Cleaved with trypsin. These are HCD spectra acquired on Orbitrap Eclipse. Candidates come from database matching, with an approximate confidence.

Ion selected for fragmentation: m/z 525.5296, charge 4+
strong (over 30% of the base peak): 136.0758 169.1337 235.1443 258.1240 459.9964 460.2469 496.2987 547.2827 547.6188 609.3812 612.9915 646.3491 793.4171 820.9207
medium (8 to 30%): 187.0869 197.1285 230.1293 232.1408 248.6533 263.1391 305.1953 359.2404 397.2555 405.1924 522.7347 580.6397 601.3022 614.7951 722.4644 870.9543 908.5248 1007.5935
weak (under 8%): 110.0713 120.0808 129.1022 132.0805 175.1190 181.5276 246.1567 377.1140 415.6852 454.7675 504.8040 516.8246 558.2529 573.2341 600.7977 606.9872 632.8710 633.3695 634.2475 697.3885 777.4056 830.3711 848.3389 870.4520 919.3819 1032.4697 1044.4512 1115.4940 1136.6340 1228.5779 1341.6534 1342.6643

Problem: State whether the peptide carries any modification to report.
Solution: Yes, the peptide bears carbamidomethylation on C6.

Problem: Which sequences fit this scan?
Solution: YVPVSC(+57.02)EKEVDALLHLAR (prob. 99%)

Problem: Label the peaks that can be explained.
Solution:
| m/z | ion |
|---|---|
| 110.07 | H immonium |
| 136.08 | Y immonium |
| 169.13 | internal-VP-CO |
| 175.12 | y1 |
| 197.13 | internal-VP |
| 235.14 | a2 |
| 246.16 | y2 |
| 248.65 | y4^2+ |
| 263.14 | b2 |
| 305.20 | y5^2+ |
| 359.24 | y3 |
| 377.11 | internal-SC(+57.02)E |
| 397.26 | y7^2+ |
| 454.77 | y8^2+ |
| 460.00 | y16^4+ |
| 460.25 | y16^4+ M+1 |
| 496.30 | y4 |
| 547.62 | y14^3+ |
| 573.23 | internal-PVSC(+57.02)E |
| 580.64 | y15^3+ |
| 609.38 | y5 |
| 612.99 | y16^3+ |
| 632.87 | y11^2+ |
| 633.37 | y11^2+ M+1 |
| 697.39 | y12^2+ |
| 722.46 | y6 |
| 777.41 | y13^2+ |
| 820.92 | y14^2+ |
| 870.45 | y15^2+ |
| 870.95 | y15^2+ M+1 |
| 908.52 | y8 |
| 1007.59 | y9 |
| 1136.63 | y10 |